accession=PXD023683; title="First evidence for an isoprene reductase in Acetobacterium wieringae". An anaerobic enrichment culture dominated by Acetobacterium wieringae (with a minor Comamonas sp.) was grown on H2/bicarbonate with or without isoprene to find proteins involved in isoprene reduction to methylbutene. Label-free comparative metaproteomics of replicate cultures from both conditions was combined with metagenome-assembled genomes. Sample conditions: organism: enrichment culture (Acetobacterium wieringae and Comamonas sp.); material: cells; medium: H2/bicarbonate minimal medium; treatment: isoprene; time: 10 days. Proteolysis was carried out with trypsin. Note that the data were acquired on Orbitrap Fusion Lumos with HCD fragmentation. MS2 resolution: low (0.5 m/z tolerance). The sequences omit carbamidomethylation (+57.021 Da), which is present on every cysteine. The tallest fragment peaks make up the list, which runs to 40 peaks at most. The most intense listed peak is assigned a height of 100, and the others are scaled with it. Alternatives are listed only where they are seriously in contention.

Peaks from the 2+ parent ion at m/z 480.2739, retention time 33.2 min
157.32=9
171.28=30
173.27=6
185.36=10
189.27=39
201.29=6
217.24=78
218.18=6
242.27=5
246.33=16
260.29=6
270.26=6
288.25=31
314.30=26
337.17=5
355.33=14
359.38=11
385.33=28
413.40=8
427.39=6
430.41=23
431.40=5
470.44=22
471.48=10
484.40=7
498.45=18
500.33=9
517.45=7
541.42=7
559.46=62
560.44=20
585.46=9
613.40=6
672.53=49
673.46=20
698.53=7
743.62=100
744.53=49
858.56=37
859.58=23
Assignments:
  246.33 y2 +VK
  359.38 y3 +L
  430.41 y4 +A
  559.46 y5 +E
  672.53 y6 +I
  743.62 y7 +A
  858.56 y8 +D
  217.24 b2 +TD
  288.25 b3 +A
  413.40 y4-17
  541.42 y5-18
  270.26 b3-18
  189.27 a2
  260.29 a3
  431.40 y4 isotope
  560.44 y5 isotope
  673.46 y6 isotope
  744.53 y7 isotope
  859.58 y8 isotope
Plausible peptides: {"TDAIEALVK": "99%"}
Mass error: -0.3 ppm
Bonds covered: 7 of 8
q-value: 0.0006
Measured neutral mass: 958.533 Da
Stretches of unproven order: V8-K9